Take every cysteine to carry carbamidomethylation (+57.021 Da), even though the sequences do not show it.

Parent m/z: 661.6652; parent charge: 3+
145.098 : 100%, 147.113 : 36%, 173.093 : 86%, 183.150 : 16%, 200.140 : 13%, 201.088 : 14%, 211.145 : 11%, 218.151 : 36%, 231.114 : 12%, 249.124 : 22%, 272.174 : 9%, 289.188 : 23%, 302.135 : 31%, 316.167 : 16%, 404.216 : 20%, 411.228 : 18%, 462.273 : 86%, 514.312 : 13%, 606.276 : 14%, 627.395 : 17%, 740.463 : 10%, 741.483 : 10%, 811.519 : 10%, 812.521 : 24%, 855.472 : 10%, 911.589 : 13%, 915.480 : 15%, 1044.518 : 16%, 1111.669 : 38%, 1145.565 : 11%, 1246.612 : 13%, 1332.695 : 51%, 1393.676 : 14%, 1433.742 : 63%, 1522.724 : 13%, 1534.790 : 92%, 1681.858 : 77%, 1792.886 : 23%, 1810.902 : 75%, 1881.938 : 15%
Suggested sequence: TAEFTTGGFRPVISDDAAK
Reliability: 99%
PTMs: none
Molecular formula: C87H135N23O30
Monoisotopic mass: 1981.9745 Da
Precursor error: -0.4 ppm
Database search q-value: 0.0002
Protein match: Multifunctional 2-oxoglutarate metabolism enzyme (kgd, A0ABY3YYC2)
Position in protein: 1133-1151
Organism: Streptomyces rimosus
Stretches of unproven order: G7-R10, P11-I13, S14-D15
Ions assigned: 147.113 y(1); 218.151 y(2); 289.188 y(3); 145.098 y(3)^2; 404.216 y(4); 606.276 y(6); 915.480 y(9); 1332.695 y(13); 1433.742 y(14); 1534.790 y(15); 1681.858 y(16); 1810.902 y(17); 1881.938 y(18); 173.093 b(2); 302.135 b(3); 200.140 y(2)-H2O; 1792.886 y(17)-H2O; 201.088 internal-AE; 231.114 internal-FT-H2O; 249.124 internal-FT

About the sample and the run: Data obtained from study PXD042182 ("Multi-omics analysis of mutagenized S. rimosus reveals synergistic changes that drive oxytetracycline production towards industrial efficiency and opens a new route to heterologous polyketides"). The sample is from Streptomyces rimosus subsp. rimosus. Sample details: material: cells. Digestion of the proteins employed trypsin. MS/MS acquired on Q Exactive HF. Peaks come from MaxQuant's processed lists, in which most multiply charged fragments are given as 1+.